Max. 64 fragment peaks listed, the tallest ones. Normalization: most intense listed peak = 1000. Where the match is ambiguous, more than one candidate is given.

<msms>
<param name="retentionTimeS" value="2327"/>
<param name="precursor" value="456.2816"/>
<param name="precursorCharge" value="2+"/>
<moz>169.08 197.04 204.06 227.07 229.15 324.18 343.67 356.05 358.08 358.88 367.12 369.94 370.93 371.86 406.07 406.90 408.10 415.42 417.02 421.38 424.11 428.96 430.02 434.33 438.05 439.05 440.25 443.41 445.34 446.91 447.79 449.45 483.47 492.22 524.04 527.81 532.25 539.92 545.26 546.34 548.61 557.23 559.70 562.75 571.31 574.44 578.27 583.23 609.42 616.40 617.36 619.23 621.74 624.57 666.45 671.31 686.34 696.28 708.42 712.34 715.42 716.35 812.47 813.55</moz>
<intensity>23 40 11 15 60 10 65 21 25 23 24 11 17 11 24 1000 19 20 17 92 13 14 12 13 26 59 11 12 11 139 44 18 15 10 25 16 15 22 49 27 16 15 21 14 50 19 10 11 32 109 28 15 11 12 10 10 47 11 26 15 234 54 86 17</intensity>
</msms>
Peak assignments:
545.26 → y5
616.40 → y6
715.42 → y7
812.47 → y8
406.90 → y8++
197.04 → b2
367.12 → b4
609.42 → b6
708.42 → b7
169.08 → a2
446.91 → precursor-H2O++
617.36 → y6 13C
716.35 → y7 13C
813.55 → y8 13C
Possible peptides: {"VPVAELVGK": "99%"}
Mods: none
Elemental formula: C42H74N10O12
Calculated monoisotopic mass: 910.5488 Da
Mass error: -0.1 ppm
Matched intensity: 63%
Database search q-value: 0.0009
Stretches of unproven order: E5-L6, G8-K9

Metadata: Proteins were digested with trypsin. The data were collected using CID fragmentation. The fragment scans are low resolution (about ±0.5 m/z).